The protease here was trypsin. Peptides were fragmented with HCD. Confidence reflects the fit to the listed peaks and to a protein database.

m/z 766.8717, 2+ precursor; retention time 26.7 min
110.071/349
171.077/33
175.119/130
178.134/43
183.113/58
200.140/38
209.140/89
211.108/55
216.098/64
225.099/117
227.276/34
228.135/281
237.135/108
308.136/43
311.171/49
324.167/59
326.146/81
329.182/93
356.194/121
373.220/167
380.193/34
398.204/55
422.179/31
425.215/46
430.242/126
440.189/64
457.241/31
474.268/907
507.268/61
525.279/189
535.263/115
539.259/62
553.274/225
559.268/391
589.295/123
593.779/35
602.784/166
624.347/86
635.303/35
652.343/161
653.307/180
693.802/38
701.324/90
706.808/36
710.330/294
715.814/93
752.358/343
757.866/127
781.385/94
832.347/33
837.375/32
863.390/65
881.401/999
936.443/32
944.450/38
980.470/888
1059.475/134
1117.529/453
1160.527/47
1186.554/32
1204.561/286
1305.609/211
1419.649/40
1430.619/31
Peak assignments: {"175.119": "y1 +R", "373.220": "y3 +PT", "474.268": "y4 +T", "589.295": "y5 +D", "752.358": "y6 +Y", "881.401": "y7 +E", "980.470": "y8 +V", "1117.529": "y9 +H", "559.268": "y9^2+", "1204.561": "y10 +S", "602.784": "y10^2+", "1305.609": "y11 +T", "653.307": "y11^2+", "1419.649": "y12 +N", "710.330": "y12^2+", "228.135": "b2 +IN", "329.182": "b3 +T", "553.274": "b5 +SH", "652.343": "b6 +V", "781.385": "b7 +E", "944.450": "b8 +Y", "1059.475": "b9 +D", "1160.527": "b10 +T", "356.194": "y3-17", "457.241": "y4-17", "863.390": "y7-18", "1186.554": "y10-18", "593.779": "y10-18^2+", "701.324": "y12-18^2+", "211.108": "b2-17", "311.171": "b3-18", "398.204": "b4-18", "535.263": "b5-18", "200.140": "a2", "525.279": "a5", "624.347": "a6", "757.866": "p-18^2+", "209.140": "internal-HV-28", "216.098": "internal-NT", "225.099": "internal-SH", "237.135": "internal-HV", "308.136": "internal-TSH-18", "324.167": "internal-SHV", "326.146": "internal-TSH", "425.215": "internal-TSHV", "440.189": "internal-NTSH", "110.071": "immonium H"}
Leading candidate: INTSHVEYDTPTR 99%
Monoisotopic mass: 1531.7267 Da
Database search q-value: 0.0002
Stretches of unproven order: P11-T12